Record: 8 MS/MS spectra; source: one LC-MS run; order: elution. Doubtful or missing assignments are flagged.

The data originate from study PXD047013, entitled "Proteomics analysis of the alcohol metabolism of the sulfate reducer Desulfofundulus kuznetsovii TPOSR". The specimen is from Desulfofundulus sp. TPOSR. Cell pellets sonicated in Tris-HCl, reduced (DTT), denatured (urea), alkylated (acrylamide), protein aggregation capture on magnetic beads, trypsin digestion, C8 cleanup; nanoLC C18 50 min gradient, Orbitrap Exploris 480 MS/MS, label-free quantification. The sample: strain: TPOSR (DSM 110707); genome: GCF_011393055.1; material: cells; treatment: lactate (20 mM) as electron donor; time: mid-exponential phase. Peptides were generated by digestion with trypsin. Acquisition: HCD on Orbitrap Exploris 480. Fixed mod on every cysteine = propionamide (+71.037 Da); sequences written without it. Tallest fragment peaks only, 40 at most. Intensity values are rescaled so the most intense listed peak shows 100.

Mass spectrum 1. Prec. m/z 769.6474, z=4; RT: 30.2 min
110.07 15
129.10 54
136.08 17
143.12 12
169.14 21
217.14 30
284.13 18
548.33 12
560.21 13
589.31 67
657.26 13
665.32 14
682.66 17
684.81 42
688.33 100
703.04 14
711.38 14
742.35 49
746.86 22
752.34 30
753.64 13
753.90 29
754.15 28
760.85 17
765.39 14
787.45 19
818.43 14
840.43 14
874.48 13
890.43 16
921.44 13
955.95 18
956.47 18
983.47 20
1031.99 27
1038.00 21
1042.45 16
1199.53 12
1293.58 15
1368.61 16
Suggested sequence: VGDRVLFSKYAGNEVKIDDEEYLIM(ox)R (90%)
Mods: oxidation on M25; Intensity explained: 31%
Explained peaks: 129.10 a2; 136.08 immonium Y; 548.33 y4; 703.04 b19^3; 711.38 y5; 753.64 precursor-CH4SO^4; 753.90 precursor-CH4SO^4 M+1; 754.15 precursor-CH4SO^4 M+2; 765.39 precursor-NH3^4; 787.45 b7; 818.43 b15^2; 840.43 y6; 874.48 b8; 955.95 y16^2; 1199.53 y9

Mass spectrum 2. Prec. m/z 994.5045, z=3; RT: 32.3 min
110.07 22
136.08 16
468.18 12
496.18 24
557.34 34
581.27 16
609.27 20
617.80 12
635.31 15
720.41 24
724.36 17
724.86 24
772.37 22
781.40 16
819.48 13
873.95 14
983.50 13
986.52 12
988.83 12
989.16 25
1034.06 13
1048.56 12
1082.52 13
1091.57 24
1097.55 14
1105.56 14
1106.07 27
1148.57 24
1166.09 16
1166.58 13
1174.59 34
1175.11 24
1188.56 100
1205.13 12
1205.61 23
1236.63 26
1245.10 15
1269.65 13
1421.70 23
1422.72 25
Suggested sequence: GDYSLVHPLDHVNLGQSTNDVYPTALR (90%)
Mods: none; Intensity explained: 46%
Explained peaks: 110.07 immonium H; 136.08 immonium Y; 557.34 y5; 617.80 b11^2; 635.31 b6; 720.41 y6; 724.36 b13^2; 724.86 b13^2 M+1; 772.37 b7; 819.48 y7; 988.83 precursor-NH3^3; 989.16 precursor-NH3^3 M+1; 1048.56 y9; 1097.55 b10; 1105.56 y20^2; 1106.07 y20^2 M+1; 1236.63 y11; 1421.70 y13; 1422.72 y13 M+1

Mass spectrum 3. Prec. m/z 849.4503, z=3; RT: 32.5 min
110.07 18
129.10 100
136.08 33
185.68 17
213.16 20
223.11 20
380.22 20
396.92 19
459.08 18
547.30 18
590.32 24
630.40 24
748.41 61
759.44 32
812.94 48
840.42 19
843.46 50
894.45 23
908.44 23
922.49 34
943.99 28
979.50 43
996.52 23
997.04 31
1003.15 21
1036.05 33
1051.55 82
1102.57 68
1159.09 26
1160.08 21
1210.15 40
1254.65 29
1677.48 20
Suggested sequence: KTLPDGREIEDLKEYEGLITAR (90%)
Mods: none; Intensity explained: 53%
Explained peaks: 136.08 immonium Y; 380.22 y7^2; 590.32 y10^2; 630.40 y6; 748.41 b13^2; 759.44 y7; 812.94 b14^2; 843.46 precursor-H2O^3; 894.45 b15^2; 922.49 y8; 996.52 y17^2; 1051.55 y9; 1102.57 y19^2; 1159.09 y20^2; 1254.65 b11

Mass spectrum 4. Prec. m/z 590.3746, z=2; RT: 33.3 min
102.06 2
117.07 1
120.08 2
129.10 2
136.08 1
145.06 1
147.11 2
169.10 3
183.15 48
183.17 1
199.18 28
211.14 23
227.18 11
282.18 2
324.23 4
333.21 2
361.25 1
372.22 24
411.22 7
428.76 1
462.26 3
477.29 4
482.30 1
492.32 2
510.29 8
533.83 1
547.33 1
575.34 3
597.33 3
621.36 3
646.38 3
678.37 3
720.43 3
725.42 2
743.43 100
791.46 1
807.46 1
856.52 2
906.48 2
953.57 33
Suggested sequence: ILPIPAIEVSK (99%)
Mods: none; Intensity explained: 94%
Explained peaks: 102.06 immonium E; 129.10 y1-H2O; 147.11 y1; 169.10 internal-PA; 183.15 internal-LP-CO; 199.18 a2; 211.14 internal-LP; 227.18 b2; 282.18 internal-IPA; 324.23 b3; 333.21 y3; 372.22 y7^2; 411.22 internal-PAIE; 428.76 y8^2; 462.26 y4; 477.29 y9^2; 492.32 internal-PIPAI; 510.29 internal-PAIEV; 533.83 y10^2; 575.34 y5; 597.33 internal-PAIEVS; 621.36 internal-PIPAIE; 646.38 y6; 725.42 y7-H2O; 743.43 y7; 856.52 y8; 953.57 y9

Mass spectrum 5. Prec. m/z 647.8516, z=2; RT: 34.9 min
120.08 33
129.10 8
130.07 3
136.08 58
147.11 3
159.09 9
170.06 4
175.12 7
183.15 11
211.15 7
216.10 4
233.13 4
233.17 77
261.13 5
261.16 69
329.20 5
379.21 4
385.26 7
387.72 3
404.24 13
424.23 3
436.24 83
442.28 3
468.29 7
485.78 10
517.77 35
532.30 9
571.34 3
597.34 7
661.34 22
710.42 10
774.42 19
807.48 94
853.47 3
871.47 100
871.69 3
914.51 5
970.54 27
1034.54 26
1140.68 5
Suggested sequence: FLYPLEM(ox)PLR (99%)
Mods: oxidation on M7; Intensity explained: 93%
Explained peaks: 120.08 immonium F; 136.08 immonium Y; 175.12 y1; 183.15 internal-PL-CO; 211.15 internal-PL; 233.17 a2; 261.13 internal-YP; 261.16 b2; 379.21 y6-NH3^2; 385.26 y3; 387.72 y6^2; 404.24 y7-CH4SO^2; 424.23 b3; 436.24 y7^2; 468.29 y4-CH4SO; 485.78 y8-CH4SO^2; 517.77 y8^2; 532.30 y4; 597.34 y5-CH4SO; 661.34 y5; 710.42 y6-CH4SO; 774.42 y6; 807.48 y7-CH4SO; 853.47 y7-H2O; 871.47 y7; 970.54 y8-CH4SO; 1034.54 y8

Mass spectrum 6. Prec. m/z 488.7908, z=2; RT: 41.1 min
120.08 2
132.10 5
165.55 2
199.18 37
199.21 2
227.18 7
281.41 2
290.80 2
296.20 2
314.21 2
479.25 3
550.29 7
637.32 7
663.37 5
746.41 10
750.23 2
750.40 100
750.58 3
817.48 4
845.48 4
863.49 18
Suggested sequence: ILSTDKTAK (90%)
Mods: none; Intensity explained: 78%
Explained peaks: 199.18 a2; 227.18 b2; 296.20 b3-H2O; 314.21 b3; 663.37 y6; 750.40 y7; 845.48 y8-H2O; 863.49 y8

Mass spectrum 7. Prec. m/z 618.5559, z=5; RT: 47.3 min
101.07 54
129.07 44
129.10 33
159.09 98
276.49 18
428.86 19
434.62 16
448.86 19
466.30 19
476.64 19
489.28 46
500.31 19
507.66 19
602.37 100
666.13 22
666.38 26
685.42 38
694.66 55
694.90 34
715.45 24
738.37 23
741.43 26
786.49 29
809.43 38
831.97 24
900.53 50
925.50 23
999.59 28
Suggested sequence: GAWLSTHGELPVEKTLTGVLVNAIIGEKR (90%)
Mods: none; Intensity explained: 52%
Explained peaks: 101.07 a2; 129.07 b2; 159.09 immonium W; 489.28 y4; 500.31 y9^2; 602.37 y5; 685.42 y13^2; 715.45 y6; 786.49 y7; 900.53 y8

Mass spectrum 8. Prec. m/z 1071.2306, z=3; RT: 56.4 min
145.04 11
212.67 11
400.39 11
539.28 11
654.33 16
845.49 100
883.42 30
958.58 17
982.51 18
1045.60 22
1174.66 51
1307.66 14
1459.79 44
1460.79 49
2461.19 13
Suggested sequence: VAAESNPDVVITEIGGTVGDIESLPFLEAIR (60%); or something unlisted (40%)
Explained peaks: 845.49 y7; 883.42 b9; 958.58 y8; 982.51 b10; 1045.60 y9; 1174.66 y10; 1307.66 b13-H2O; 1459.79 y13; 1460.79 y13 M+1